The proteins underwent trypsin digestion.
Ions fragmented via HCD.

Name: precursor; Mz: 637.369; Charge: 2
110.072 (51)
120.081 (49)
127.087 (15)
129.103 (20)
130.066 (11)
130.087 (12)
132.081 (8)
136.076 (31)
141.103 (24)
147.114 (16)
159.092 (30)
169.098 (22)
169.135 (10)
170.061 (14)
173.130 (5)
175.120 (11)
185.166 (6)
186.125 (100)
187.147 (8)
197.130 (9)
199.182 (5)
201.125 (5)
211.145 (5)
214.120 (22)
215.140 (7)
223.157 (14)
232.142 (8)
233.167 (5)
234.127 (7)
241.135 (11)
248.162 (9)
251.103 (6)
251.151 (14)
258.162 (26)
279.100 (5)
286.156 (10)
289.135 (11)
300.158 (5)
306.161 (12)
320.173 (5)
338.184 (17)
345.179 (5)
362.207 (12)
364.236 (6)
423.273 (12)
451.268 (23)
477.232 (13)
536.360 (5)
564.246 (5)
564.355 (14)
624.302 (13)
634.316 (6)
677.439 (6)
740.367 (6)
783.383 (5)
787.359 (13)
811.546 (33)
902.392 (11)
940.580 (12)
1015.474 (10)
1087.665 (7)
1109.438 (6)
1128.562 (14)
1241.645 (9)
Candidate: WFEPLILISR (0.90)
Modified residues: none
Calculated monoisotopic mass: 1272.7230 Da
Explained intensity: 17%
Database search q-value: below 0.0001
Neutral mass: 1272.723 Da
Residues whose order the peaks leave open: P4-S9
Assignments: imm. F (120.081); y7 (811.546); imm. W (159.092); y8 (940.580); a2 (306.161); y1 (175.120); y9 (1087.665)